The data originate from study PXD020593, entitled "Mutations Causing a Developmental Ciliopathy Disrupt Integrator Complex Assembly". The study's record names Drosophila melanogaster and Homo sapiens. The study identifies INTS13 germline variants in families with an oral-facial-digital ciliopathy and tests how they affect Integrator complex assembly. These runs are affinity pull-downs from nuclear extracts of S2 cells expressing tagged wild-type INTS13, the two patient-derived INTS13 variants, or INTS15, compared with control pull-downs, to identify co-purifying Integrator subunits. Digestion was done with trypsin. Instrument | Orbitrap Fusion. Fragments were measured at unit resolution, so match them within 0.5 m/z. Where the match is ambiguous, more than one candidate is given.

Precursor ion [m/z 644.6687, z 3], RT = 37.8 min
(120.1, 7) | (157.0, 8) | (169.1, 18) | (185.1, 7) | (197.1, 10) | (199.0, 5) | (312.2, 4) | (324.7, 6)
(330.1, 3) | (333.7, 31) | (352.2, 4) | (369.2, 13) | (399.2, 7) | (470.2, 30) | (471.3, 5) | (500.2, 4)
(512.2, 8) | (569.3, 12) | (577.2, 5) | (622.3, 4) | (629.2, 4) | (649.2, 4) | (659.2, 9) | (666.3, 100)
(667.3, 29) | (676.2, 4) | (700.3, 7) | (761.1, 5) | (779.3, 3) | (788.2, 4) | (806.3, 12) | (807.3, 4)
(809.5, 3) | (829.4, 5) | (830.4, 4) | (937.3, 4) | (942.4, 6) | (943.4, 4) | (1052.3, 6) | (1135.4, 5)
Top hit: SPVDLFFMDTLPVTPPR, probability 99%
PTMs: none
Cleavages seen: 11 of 16
Species: Drosophila melanogaster
Order not fixed by the main ion series: S1-D4, P15-R17
Annotated peaks: 666.3 y6; 333.7 y6 2+; 470.2 y4; 667.3 y6 13C; 369.2 y3; 806.3 b7; 569.3 y5; 659.2 b6; 512.2 b5; 399.2 b4; 120.1 immonium F; 1052.3 b9; 577.2 b10 2+; 471.3 y4 13C; 1135.4 b10-H2O; 352.2 y3-NH3; 807.3 b7 13C; 937.3 b8; 649.2 y6-NH3; 779.3 y7